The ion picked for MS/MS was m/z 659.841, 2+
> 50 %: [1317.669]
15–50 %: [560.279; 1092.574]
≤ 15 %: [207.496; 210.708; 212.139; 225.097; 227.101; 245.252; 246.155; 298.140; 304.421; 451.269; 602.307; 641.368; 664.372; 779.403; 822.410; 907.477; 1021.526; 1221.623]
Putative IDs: {"PEANKDNVLYR": 0.99}
Theoretical neutral mass: 1317.6677 Da
Explained intensity: 28%
Bond coverage: 6 of 10
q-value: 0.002
Source protein: Photosystem I P700 chlorophyll a apoprotein A2 (psaB, P17155)
Position in protein: 400-410
Precursor neutral mass: 1317.667 Da
Fragment matches: b2+ (227.101), b3+ (298.140), y3+ (451.269), y10-H2O++ (602.307), y5+ (664.372), y6+ (779.403), y8+ (1021.526), y9+ (1092.574), y10+ (1221.623)

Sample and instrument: Species listed for the study: Synechococcus sp. and Picosynechococcus sp. PCC 7002. Sample details: strain: PCC 7002; material: cells; medium: A+ medium, 37 °C, continuous light; treatment: biotin-phenol 2.5 mM 30 min then H2O2 10 mM 1 min (APEX2 labelling); extract: streptavidin enrichment of biotinylated proteins, on-bead trypsin digest. Proteins were cut into peptides with trypsin. The spectra were recorded on Q Exactive HF-X. The peak lists were processed by MaxQuant, which moves fragments of known charge to their 1+ m/z.